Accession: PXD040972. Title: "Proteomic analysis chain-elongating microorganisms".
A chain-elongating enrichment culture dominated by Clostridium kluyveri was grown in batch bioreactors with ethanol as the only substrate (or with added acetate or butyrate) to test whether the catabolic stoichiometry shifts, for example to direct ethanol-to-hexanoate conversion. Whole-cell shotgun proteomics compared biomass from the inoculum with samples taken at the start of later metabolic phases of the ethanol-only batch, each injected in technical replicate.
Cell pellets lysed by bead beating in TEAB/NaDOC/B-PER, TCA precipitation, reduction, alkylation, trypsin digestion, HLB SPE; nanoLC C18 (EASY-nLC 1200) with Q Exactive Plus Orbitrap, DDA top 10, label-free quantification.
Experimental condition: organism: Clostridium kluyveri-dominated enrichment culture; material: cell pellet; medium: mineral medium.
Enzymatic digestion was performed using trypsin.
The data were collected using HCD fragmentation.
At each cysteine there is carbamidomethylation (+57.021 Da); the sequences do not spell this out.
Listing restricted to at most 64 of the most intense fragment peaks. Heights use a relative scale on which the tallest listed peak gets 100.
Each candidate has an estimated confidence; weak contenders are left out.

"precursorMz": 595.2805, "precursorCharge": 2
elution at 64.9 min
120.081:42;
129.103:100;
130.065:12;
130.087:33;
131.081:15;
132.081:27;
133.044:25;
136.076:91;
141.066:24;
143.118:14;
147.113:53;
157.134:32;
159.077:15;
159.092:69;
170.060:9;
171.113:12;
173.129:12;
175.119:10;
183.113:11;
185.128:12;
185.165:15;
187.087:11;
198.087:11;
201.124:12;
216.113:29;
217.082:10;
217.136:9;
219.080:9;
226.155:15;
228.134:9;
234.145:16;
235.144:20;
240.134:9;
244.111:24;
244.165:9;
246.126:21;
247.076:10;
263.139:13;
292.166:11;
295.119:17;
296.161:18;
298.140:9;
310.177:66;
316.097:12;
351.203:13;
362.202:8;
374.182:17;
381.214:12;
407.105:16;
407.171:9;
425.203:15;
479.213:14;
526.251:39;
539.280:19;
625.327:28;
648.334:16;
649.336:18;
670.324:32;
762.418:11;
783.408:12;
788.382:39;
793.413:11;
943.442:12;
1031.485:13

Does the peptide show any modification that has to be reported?
No modification to report.

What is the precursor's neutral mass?
Multiplying (m/z − 1.00728) by 2 gives a neutral mass of 1188.546 Da.

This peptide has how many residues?
10 residues long.

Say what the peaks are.
y1	147.113
y2	310.177
y3	425.203
y4	526.251
y6	788.382
y8	1031.485
b2	159.077
y1-18	129.103
y1-17	130.087
y2-18	292.166
b2-18	141.066
b3-18	198.087
a2	131.081
internal GWY	407.171
internal YVTD	479.213
immonium Y	136.076
immonium W	159.092

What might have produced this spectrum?
GTGWYVTDYK - 0.99

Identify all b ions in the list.
b2.

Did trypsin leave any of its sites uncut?
Zero missed sites.

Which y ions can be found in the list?
y1, y2, y3, y4, y6 and y8.

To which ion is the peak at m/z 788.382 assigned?
Ion y6 is the peak at m/z 788.382: the last 6 residues (YVTDYK), charge 1+.